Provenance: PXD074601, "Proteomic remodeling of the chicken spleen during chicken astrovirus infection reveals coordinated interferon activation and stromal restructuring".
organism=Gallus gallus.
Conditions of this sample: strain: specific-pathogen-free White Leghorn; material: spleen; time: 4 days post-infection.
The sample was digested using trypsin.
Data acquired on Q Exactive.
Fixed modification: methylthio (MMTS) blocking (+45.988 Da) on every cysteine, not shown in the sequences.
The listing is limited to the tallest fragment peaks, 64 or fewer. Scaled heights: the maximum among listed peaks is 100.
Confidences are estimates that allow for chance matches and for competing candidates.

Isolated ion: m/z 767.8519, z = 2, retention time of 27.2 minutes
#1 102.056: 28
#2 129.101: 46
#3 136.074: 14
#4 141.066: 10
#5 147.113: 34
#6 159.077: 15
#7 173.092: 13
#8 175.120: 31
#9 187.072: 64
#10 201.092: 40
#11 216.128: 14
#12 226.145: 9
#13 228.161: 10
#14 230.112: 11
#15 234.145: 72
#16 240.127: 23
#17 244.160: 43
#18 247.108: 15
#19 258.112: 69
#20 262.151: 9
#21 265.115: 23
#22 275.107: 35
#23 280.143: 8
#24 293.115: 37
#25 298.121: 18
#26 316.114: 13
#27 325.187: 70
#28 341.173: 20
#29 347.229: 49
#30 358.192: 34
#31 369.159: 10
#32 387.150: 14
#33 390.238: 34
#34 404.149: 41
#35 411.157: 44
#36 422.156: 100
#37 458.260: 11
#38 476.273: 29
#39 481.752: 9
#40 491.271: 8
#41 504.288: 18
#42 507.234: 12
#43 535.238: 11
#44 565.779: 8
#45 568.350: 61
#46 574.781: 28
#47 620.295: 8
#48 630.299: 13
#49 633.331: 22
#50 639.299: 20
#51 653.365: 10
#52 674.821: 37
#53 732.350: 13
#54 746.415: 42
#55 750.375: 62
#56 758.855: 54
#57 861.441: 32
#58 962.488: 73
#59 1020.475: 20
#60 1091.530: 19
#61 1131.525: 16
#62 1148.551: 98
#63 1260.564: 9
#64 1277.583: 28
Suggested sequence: ADAEGETDLENSRK
Estimated confidence: very high
Not ruled out: none found
Chemical formula: C60H99N19O28
Monoisotopic mass: 1533.6907 Da
Mass error: -0.9 ppm
Bond coverage: 10 of 13
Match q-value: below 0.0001
Species: Gallus gallus
Fragment matches: 102.056 -> E immonium | 129.101 -> y(1)-H2O | 147.113 -> y(1) | 159.077 -> a(2) | 187.072 -> b(2) | 230.112 -> a(3) | 258.112 -> b(3) | 316.114 -> DAE internal | 387.150 -> b(4) | 481.752 -> y(8)^2+ | 504.288 -> y(4) | 565.779 -> y(10)-H2O^2+ | 574.781 -> y(10)^2+ | 630.299 -> y(11)-H2O^2+ | 633.331 -> y(5) | 639.299 -> y(11)^2+ | 674.821 -> y(12)^2+ | 746.415 -> y(6) | 758.855 -> p-H2O^2+ | 861.441 -> y(7) | 962.488 -> y(8) | 1091.530 -> y(9) | 1131.525 -> y(10)-NH3 | 1148.551 -> y(10) | 1260.564 -> y(11)-NH3 | 1277.583 -> y(11)